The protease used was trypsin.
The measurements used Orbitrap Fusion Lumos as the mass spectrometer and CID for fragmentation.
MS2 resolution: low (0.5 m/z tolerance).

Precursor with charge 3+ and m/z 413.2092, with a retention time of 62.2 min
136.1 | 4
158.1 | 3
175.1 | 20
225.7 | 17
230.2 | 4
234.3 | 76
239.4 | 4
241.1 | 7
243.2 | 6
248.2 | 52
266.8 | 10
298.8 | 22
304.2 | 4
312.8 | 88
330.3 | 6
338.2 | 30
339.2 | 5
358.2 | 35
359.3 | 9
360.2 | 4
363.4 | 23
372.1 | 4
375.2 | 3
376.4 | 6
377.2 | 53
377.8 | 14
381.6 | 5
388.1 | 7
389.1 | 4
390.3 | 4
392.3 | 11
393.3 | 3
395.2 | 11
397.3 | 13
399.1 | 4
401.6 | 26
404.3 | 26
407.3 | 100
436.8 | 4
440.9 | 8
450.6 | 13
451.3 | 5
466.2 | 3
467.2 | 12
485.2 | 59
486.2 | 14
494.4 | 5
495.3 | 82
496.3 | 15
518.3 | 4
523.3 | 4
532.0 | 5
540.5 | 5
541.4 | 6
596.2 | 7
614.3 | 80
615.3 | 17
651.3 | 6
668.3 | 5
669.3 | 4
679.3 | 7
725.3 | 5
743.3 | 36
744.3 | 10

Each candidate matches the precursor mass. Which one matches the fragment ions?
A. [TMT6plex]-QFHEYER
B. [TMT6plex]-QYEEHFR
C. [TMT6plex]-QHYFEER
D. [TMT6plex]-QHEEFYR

D ([TMT6plex]-QHEEFYR).

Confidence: very high
Ion assignments:
precursor-H2O+++: 407.3
b3++: 312.8
b2+: 495.3
y4+: 614.3
y3+: 485.2
b4++: 377.2
b2++: 248.2
y5+: 743.3
b1+: 358.2
y2+: 338.2
y5-H2O++: 363.4
y4-H2O++: 298.8
y1+: 175.1
y4+ 13C: 615.3
b2+ 13C: 496.3
y3+ 13C: 486.2
b5++: 450.6
y3-H2O+ or a2+: 467.2
y5+ 13C: 744.3
b1+ 13C: 359.3
y6++: 440.9
a1+: 330.3
imm Y: 136.1
y1-NH3+: 158.1